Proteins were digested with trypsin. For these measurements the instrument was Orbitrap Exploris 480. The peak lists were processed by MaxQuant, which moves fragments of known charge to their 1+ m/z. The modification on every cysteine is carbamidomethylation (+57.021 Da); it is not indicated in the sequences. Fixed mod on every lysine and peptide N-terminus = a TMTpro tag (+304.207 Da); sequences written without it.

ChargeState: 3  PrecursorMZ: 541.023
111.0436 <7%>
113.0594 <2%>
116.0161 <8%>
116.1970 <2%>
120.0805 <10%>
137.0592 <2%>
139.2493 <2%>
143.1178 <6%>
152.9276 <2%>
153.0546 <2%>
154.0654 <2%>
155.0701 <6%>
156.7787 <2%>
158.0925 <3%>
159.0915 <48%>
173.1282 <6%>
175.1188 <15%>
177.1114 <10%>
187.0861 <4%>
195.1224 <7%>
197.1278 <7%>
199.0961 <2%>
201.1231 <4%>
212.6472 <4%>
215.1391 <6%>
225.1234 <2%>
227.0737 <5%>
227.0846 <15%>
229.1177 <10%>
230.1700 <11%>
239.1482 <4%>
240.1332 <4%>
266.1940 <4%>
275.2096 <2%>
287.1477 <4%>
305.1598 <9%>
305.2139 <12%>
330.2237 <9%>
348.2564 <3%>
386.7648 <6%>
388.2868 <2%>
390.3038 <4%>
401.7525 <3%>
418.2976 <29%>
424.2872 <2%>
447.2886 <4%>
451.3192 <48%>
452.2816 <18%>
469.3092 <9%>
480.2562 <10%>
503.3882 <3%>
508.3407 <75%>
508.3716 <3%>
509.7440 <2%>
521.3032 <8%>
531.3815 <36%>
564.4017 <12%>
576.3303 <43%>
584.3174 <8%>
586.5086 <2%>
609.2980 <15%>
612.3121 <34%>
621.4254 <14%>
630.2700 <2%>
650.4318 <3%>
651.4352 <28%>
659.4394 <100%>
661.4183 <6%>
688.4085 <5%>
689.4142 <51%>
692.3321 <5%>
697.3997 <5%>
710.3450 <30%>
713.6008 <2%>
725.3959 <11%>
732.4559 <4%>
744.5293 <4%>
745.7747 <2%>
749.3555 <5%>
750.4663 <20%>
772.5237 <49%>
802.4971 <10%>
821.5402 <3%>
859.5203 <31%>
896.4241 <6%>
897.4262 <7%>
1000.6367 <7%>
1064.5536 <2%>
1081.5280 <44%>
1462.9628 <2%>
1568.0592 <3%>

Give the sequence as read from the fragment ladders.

The 3+ precursor ion, m/z 541.023, has neutral mass 1620.047 Da.

y series | from C-terminus | start H2O + H+ (19.018):
y1 451.3192: +432.3014 = K(+304.21)
y2 508.3407: +57.0215 = G
y3 621.4254: +113.0847 = L/I
y4 750.4663: +129.0409 = E
Subtracting the last y ion from MH+: 870.59 = residues left unassigned

b fragments, read from the N-terminus, starting with one proton (1.007):
b1 418.2976: +417.2903 = L/I with the terminal +304.21
b2 531.3815: +113.0839 = L/I
b3 659.4394: +128.0579 = Q
b4 772.5237: +113.0843 = L/I
b6 1000.6367: +228.1130 = a gap that fits D + L/I, or E + V, or M + P (order open)
Whole peptide (MH+, less water) minus the last b ion: 602.41 = residues left unassigned

b 772.5237 plus y 750.4663 differs from the neutral mass plus two protons by 99.07 = V

The sequence assigned to this spectrum is LIQIVEIGK, and its computed mass is 1620.047 Da. Note that the steps do not separate L from I.

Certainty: high
Peak labels:
- 451.3192: y1 +K
- 508.3407: y2 +G
- 621.4254: y3 +I
- 750.4663: y4 +E
- 418.2976: b1 +L
- 531.3815: b2 +I
- 659.4394: b3 +Q
- 772.5237: b4 +I
- 1000.6367: b6 +VE
- 732.4559: y4-H2O
- 390.3038: a1
- 503.3882: a2
- 744.5293: a4
- 305.2139: tag ion